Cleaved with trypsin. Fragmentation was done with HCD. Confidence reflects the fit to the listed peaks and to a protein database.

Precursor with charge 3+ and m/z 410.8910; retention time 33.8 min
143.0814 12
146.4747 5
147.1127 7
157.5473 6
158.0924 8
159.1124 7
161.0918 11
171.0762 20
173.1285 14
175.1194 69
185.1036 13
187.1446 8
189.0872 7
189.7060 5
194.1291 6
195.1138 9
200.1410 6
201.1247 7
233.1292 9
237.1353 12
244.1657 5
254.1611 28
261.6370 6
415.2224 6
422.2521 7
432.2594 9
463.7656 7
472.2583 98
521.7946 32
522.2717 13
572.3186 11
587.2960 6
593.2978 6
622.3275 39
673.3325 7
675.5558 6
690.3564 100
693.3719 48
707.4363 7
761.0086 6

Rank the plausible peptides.
STVPRPAPYSR [almost certain]

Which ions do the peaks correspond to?
mz,ion
690.3564,y6
472.2583,y8++
175.1194,y1
521.7946,y9++
254.1611,int(PR)
171.0762,b2-H2O
173.1285,int(TV-CO)
522.2717,y4
572.3186,y10++
161.0918,a2
158.0924,y1-NH3
422.2521,int(PRPA)
673.3325,y6-NH3
189.0872,b2
201.1247,int(TV)
593.2978,y5
261.6370,y4++
415.2224,y7-NH3++

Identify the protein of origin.
Rab3 GTPase-activating protein catalytic subunit (RAB3GAP1, A0A3Q2IIA2), residues 980 to 990.